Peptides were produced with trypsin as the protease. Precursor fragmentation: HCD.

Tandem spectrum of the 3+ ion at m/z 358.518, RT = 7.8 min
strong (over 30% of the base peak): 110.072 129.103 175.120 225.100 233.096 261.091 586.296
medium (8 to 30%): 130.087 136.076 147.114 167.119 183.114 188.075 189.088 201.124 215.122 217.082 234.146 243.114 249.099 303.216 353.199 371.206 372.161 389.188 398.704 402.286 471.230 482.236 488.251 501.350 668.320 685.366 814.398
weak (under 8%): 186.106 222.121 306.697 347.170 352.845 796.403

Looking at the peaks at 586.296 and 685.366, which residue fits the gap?
The distance between the peaks is 99.070, which fits the residue mass of valine (V), 99.068.

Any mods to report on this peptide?
No, nothing to report.

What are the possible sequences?
- KMEVSQHSK (confidence 0.99)

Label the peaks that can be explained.
110.072 (H immonium); 129.103 (y1-18); 130.087 (y1-17); 147.114 (y1); 186.106 (y3^2); 225.100 (int(HS)); 233.096 (int(ME-28)); 234.146 (y2); 243.114 (b2-17); 261.091 (int(ME)); 352.845 (precursor-17^3); 353.199 (y3-18); 371.206 (y3); 372.161 (b3-17); 389.188 (b3); 398.704 (y7-18^2); 471.230 (b4-17); 482.236 (y4-17); 488.251 (b4); 586.296 (y5); 685.366 (y6); 796.403 (y7-18); 814.398 (y7)